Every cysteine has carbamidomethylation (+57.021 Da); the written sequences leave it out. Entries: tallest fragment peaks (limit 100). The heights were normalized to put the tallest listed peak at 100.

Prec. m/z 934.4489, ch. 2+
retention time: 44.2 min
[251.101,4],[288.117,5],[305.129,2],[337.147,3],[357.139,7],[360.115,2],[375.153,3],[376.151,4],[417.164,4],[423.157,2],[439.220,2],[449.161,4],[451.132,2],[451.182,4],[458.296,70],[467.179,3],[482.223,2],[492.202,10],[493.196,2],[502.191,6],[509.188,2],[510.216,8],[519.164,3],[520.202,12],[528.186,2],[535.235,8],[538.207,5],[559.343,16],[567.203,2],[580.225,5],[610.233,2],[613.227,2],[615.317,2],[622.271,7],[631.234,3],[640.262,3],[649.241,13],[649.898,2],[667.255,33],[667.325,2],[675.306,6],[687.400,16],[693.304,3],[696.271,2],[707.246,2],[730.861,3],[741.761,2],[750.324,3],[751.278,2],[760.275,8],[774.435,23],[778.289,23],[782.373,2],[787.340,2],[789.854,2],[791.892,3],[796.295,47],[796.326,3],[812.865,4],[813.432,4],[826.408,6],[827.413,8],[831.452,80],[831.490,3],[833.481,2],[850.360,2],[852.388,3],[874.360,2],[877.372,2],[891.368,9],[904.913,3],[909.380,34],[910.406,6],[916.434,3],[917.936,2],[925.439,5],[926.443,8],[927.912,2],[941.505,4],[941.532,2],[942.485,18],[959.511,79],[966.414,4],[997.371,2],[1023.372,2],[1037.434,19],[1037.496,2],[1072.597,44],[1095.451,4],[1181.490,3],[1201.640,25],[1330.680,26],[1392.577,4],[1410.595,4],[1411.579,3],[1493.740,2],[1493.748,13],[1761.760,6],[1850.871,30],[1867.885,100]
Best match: TDASYEEIQGSQTPTLK, probability 99%
PTMs: none | Formula: C79H126N20O32 | Mass error: -0.8 ppm | Intensity explained: 77% | Bonds covered: 12 of 16 | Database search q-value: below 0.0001 | Measured neutral mass: 1866.883 Da
What each peak is: 458.296 y4; 559.343 y5; 687.400 y6; 774.435 y7; 831.452 y8; 959.511 y9; 1072.597 y10; 1201.640 y11; 1330.680 y12; 1493.748 y13; 826.408 y15++; 288.117 b3; 375.153 b4; 538.207 b5; 667.255 b6; 796.295 b7; 909.380 b8; 1037.434 b9; 1181.490 b11; 1410.595 b13; 941.505 y9-H2O; 942.485 y9-NH3; 782.373 y14-NH3++; 357.139 b4-H2O; 520.202 b5-H2O; 649.241 b6-H2O; 778.289 b7-H2O; 891.368 b8-H2O; 1392.577 b13-H2O; 510.216 a5; 925.439 precursor-H2O++; 1867.885 precursor; 251.101 int(SY); 451.182 int(ASYE); 509.188 int(SYEE); 535.235 int(YEEI)

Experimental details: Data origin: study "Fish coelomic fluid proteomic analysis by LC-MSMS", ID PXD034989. Cleavage enzyme: trypsin. MS used: timsTOF Pro.